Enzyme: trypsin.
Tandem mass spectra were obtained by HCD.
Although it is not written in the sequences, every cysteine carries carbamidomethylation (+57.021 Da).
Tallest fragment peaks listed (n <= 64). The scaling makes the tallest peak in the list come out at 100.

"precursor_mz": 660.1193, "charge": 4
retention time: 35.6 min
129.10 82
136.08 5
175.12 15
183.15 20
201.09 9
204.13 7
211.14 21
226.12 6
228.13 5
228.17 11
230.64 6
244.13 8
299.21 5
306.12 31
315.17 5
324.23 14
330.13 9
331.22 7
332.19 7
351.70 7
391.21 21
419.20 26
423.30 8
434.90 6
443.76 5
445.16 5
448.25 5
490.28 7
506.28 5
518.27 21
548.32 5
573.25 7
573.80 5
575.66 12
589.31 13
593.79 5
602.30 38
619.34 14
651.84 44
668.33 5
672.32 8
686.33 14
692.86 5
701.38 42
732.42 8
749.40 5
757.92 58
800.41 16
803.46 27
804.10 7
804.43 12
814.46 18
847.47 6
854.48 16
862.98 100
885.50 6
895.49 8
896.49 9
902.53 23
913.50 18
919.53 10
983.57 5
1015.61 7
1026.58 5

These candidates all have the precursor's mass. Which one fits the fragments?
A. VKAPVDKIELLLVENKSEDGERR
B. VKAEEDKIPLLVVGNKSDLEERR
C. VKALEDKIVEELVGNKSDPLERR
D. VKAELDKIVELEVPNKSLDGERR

Answer: B

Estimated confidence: very high
Annotation:
175.12 → y1+
331.22 → y2+
230.64 → y3++
589.31 → y4+
351.70 → y5++
573.80 → y9++
602.30 → y10++
651.84 → y11++
434.90 → y11+++
701.38 → y12++
757.92 → y13++
814.46 → y14++
862.98 → y15++
575.66 → y15+++
919.53 → y16++
983.57 → y17++
804.10 → y21+++
228.17 → b2+
299.21 → b3+
672.32 → b6+
800.41 → b7+
913.50 → b8+
803.46 → b15++
593.79 → y10-NH3++
692.86 → y12-NH3++
749.40 → y13-NH3++
854.48 → y15-NH3++
211.14 → b2-NH3+
895.49 → b8-H2O+
448.25 → b8-H2O++
885.50 → a8+
201.09 → int AE
244.13 → int DK
324.23 → int IPL
330.13 → int AEE
423.30 → int PLLV
445.16 → int AEED
804.43 → y21+++ M+1
896.49 → b8-H2O+ M+1